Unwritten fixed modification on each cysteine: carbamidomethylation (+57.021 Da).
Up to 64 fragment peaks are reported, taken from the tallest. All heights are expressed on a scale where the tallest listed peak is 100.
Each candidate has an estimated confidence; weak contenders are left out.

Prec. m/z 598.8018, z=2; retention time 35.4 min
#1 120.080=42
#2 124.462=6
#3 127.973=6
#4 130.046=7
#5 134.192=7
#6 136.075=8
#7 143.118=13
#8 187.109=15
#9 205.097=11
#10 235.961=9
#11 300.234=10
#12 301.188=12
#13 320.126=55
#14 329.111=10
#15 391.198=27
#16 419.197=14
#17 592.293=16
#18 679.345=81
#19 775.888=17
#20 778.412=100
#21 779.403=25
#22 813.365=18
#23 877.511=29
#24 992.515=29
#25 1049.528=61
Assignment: FGDVVSQYGPK
Chance of being right: 99%
Monoisotopic mass: 1195.5873 Da; Mass error: +1.4 ppm; Explained intensity: 72%; Backbone bonds with an ion: 6 of 10; Measured neutral mass: 1195.589 Da
Ions assigned: 301.188: y3; 679.345: y6; 778.412: y7; 992.515: y9; 1049.528: y10; 205.097: b2; 320.126: b3; 419.197: b4; 391.198: a4; 187.109: internal VS; 120.080: imm(F); 136.075: imm(Y)

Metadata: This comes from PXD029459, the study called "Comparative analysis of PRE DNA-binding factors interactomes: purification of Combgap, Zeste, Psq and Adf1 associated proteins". The origin of the sample is Drosophila melanogaster. Experimental condition: strain: S2 cells; material: nuclear extract; extract: immunoprecipitation eluate. Enzyme used for proteolysis: trypsin. Data acquired on Orbitrap Fusion Lumos.